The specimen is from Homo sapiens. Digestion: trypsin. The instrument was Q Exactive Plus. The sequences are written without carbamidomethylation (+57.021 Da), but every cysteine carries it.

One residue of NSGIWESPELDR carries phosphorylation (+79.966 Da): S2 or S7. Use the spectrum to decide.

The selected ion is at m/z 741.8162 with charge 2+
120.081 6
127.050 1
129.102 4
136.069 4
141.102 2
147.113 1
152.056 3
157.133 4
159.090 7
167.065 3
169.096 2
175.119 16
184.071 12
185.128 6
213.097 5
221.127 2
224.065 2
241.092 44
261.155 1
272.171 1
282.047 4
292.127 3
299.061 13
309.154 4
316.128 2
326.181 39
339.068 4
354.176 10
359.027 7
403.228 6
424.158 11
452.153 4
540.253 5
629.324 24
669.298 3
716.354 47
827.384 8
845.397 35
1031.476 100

The site is S2: NS[Phospho]GIWESPELDR. The observation of y6 at 716.354, y7 at 845.397 and y8 at 1031.476 is consistent with S2 and inconsistent with S7.

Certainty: almost certain
Ions assigned: 159.090 Imm-W, 175.119 y1, 184.071 b2-H3PO4, 241.092 b3-H3PO4, 282.047 b2, 316.128 int WE, 339.068 b3, 354.176 b4-H3PO4, 403.228 y3, 424.158 a4, 452.153 b4, 540.253 b5-H3PO4, 629.324 y5, 669.298 b6-H3PO4, 716.354 y6, 827.384 y7-H2O, 845.397 y7, 1031.476 y8